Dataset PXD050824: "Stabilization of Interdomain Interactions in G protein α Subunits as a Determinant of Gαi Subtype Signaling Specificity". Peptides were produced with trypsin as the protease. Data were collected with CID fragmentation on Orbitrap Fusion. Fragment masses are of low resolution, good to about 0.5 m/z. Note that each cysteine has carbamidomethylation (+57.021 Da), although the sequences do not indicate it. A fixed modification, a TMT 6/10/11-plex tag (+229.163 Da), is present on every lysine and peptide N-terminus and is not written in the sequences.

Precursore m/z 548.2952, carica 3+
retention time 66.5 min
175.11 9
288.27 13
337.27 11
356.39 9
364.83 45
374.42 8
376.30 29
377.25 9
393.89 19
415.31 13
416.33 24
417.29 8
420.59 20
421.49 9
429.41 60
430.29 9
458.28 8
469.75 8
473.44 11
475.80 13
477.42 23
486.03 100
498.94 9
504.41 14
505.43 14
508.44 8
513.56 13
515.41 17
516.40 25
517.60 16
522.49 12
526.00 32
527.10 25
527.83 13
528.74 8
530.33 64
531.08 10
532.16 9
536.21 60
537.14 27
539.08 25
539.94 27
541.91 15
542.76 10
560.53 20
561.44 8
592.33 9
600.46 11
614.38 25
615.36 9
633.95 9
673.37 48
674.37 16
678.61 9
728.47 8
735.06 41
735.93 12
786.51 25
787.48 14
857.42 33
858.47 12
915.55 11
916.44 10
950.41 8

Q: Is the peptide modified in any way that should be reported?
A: No, none.

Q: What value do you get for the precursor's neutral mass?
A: Neutral mass = 3 × (m/z − 1.00728) = 1641.864 Da.

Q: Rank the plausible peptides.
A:
* QQNQELQEQLR, 99%

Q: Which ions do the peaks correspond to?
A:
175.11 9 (y1)
288.27 13 (y2)
337.27 11 (y5++)
356.39 9 (?)
364.83 45 (b4++)
374.42 8 (?)
376.30 29 (?)
377.25 9 (?)
393.89 19 (y6++)
415.31 13 (?)
416.33 24 (y3)
417.29 8 (y3 isotope)
420.59 20 (?)
421.49 9 (?)
429.41 60 (b5++)
430.29 9 (?)
458.28 8 (y7++ or a2)
469.75 8 (?)
473.44 11 (?)
475.80 13 (?)
477.42 23 (?)
486.03 100 (b6++)
498.94 9 (?)
504.41 14 (?)
505.43 14 (?)
508.44 8 (?)
513.56 13 (?)
515.41 17 (?)
516.40 25 (?)
517.60 16 (?)
522.49 12 (y8++)
526.00 32 (?)
527.10 25 (?)
527.83 13 (?)
528.74 8 (?)
530.33 64 (?)
531.08 10 (?)
532.16 9 (?)
536.21 60 (?)
537.14 27 (?)
539.08 25 (?)
539.94 27 (?)
541.91 15 (?)
542.76 10 (?)
560.53 20 (?)
561.44 8 (?)
592.33 9 (?)
600.46 11 (b3)
614.38 25 (b8++)
615.36 9 (?)
633.95 9 (?)
673.37 48 (y5)
674.37 16 (y5 isotope)
678.61 9 (b9++)
728.47 8 (b4)
735.06 41 (b10++)
735.93 12 (?)
786.51 25 (y6)
787.48 14 (y6 isotope)
857.42 33 (b5)
858.47 12 (b5 isotope)
915.55 11 (y7)
916.44 10 (?)
950.41 8 (?)

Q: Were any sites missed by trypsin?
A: No.

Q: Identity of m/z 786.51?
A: Peak at m/z 786.51, assigned y6: the last 6 residues (LQEQLR), charge 1+.